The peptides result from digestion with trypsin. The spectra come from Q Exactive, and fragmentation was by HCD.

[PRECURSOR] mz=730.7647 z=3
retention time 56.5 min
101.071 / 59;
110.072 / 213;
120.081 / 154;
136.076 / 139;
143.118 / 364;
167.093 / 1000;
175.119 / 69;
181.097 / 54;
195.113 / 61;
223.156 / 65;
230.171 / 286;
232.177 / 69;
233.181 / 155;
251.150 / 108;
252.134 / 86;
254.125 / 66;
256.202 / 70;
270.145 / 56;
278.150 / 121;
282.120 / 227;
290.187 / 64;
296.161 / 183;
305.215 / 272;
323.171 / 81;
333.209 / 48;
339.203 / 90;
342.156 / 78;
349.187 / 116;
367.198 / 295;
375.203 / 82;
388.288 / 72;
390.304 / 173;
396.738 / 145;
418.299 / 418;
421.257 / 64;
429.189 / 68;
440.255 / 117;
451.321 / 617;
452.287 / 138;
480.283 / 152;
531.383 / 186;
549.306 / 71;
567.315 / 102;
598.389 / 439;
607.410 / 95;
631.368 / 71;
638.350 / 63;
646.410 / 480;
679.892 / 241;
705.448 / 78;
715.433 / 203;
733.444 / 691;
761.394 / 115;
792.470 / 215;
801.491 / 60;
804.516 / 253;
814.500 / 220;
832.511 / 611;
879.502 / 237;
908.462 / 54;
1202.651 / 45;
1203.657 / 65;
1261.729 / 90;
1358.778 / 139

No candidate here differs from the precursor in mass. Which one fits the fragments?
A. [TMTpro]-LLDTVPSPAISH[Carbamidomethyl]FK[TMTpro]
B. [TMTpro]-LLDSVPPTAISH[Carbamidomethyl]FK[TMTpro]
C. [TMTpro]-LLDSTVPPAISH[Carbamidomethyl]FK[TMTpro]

Answer: B, [TMTpro]-LLDSVPPTAISH[Carbamidomethyl]FK[TMTpro]. Matched b and y ions stand at 9 for A, 15 for B and 10 for C.

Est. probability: 0.90
Fragment ions:
| m/z | ion |
|---|---|
| 110.072 | immonium H |
| 120.081 | immonium F |
| 195.113 | internal-PP |
| 252.134 | internal-PTA-H2O |
| 254.125 | internal-SH[Carbamidomethyl]-CO |
| 270.145 | internal-PTA |
| 278.150 | internal-PPT-H2O |
| 282.120 | internal-SH[Carbamidomethyl] |
| 296.161 | internal-PPT |
| 305.215 | whole tag |
| 342.156 | internal-H[Carbamidomethyl]F |
| 367.198 | internal-PPTA |
| 390.304 | a1 |
| 396.738 | y3^2 |
| 418.299 | b1 |
| 429.189 | internal-SH[Carbamidomethyl]F |
| 440.255 | y4^2 |
| 451.321 | y1 |
| 480.283 | internal-PPTAI |
| 531.383 | b2 |
| 567.315 | internal-PPTAIS |
| 598.389 | y2 |
| 631.368 | y8^2 |
| 646.410 | b3 |
| 679.892 | y9^2 |
| 705.448 | a4 |
| 715.433 | b4-H2O |
| 733.444 | b4 |
| 792.470 | y3 |
| 804.516 | a5 |
| 814.500 | b5-H2O |
| 832.511 | b5 |
| 879.502 | y4 |
| 1261.729 | y8 |
| 1358.778 | y9 |